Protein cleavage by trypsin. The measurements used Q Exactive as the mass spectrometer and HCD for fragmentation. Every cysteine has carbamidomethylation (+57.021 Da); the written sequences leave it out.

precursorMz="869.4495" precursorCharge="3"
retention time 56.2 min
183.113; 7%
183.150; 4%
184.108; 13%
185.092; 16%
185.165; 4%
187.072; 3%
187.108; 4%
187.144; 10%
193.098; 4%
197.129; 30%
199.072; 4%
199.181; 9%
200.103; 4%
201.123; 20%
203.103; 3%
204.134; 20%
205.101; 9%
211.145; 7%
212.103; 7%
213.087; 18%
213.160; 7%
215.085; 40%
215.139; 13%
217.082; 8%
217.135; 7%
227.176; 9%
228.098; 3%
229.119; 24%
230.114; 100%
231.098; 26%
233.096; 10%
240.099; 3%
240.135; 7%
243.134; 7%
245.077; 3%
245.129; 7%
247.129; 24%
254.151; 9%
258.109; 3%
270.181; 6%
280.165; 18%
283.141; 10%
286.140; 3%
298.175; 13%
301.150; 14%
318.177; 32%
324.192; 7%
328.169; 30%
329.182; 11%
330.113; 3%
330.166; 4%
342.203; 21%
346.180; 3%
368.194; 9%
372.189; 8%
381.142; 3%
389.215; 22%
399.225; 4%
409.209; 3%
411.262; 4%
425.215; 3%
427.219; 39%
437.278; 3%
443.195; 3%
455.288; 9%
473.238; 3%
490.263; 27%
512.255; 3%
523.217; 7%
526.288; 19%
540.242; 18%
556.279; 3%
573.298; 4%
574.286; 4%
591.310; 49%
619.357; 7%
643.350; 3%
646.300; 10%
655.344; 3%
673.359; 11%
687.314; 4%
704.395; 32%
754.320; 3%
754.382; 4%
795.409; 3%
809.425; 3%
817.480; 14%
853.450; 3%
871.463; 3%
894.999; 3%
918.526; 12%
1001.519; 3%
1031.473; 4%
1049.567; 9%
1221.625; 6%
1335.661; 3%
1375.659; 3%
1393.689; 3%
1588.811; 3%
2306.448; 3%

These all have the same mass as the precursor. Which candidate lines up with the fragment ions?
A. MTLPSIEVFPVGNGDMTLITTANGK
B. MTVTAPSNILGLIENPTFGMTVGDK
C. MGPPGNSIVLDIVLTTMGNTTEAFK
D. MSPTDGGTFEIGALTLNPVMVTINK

MTLPSIEVFPVGNGDMTLITTANGK, labeled A.

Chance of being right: 99%
Marked peaks: y2 204.134; y3 318.177; y4 389.215; y5 490.263; y6 591.310; y7 704.395; y8 817.480; y9 918.526; y10 1049.567; y12 1221.625; y13 1335.661; y16 1588.811; b2 233.096; b3 346.180; b6 643.350; b8 871.463; y2-NH3 187.108; y3-NH3 301.150; y4-NH3 372.189; y5-NH3 473.238; y6-H2O 573.298; y6-NH3 574.286; y14-NH3 1375.659; b2-H2O 215.085; b3-H2O 328.169; b5-H2O 512.255; b7-H2O 754.382; b8-H2O 853.450; a2 205.101; PVG internal 254.151; LPS-H2O internal 280.165; LPS internal 298.175; IEV-H2O internal 324.192; SIE internal 330.166; IEV internal 342.203; PVGN internal 368.194; TLPS internal 399.225; LPSI internal 411.262; PVGNG internal 425.215; PSIE internal 427.219; PSIEV internal 526.288; PVGNGD internal 540.242; PSIEVF internal 673.359